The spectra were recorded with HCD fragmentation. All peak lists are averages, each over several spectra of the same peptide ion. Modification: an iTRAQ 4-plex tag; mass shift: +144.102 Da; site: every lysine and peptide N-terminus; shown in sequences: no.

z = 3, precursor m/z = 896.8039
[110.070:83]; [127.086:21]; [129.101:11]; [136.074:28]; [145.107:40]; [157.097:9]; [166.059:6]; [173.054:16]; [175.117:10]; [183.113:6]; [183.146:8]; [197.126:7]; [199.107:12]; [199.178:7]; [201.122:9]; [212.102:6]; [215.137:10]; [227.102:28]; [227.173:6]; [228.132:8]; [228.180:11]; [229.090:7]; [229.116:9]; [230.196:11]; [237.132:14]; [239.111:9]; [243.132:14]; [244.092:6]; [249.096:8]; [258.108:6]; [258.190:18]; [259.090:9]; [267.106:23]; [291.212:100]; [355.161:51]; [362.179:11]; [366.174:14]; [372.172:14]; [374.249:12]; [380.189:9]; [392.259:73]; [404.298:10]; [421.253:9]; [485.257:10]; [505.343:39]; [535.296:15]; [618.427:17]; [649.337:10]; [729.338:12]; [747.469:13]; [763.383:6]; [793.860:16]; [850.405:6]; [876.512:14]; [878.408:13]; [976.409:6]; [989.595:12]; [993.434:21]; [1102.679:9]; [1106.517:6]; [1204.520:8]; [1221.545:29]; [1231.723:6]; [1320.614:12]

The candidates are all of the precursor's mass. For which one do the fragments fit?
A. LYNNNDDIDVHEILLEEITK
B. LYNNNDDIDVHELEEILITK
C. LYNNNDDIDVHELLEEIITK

Answer: C
The counts of b and y ions that match are 20 for A, 20 for B and 22 for C.

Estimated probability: 99%
Peak annotations: 110.070 (imm(H)) | 136.074 (imm(Y)) | 145.107 (intact tag) | 197.126 (internal IT-18) | 199.178 (internal LL-28) | 201.122 (internal DI-28) | 215.137 (internal IT) | 227.173 (internal LL) | 229.090 (internal NN) | 229.116 (internal DI) | 230.196 (a1) | 237.132 (internal VH) | 239.111 (internal HE-28) | 243.132 (internal EL) | 249.096 (internal HE-18) | 258.190 (b1) | 259.090 (internal EE) | 267.106 (internal HE) | 291.212 (y1) | 362.179 (internal HEL-18) | 366.174 (internal VHE) | 372.172 (internal LEE) | 374.249 (y2-18) | 380.189 (internal HEL) | 392.259 (y2) | 421.253 (b2) | 485.257 (internal ELLE) | 505.343 (y3) | 535.296 (b3) | 618.427 (y4) | 649.337 (b4) | 729.338 (b11^2+) | 747.469 (y5) | 763.383 (b5) | 793.860 (b12^2+) | 850.405 (b13^2+) | 876.512 (y6) | 878.408 (b6) | 976.409 (b7-17) | 989.595 (y7) | 993.434 (b7) | 1102.679 (y8) | 1106.517 (b8) | 1204.520 (b9-17) | 1221.545 (b9) | 1231.723 (y9) | 1320.614 (b10)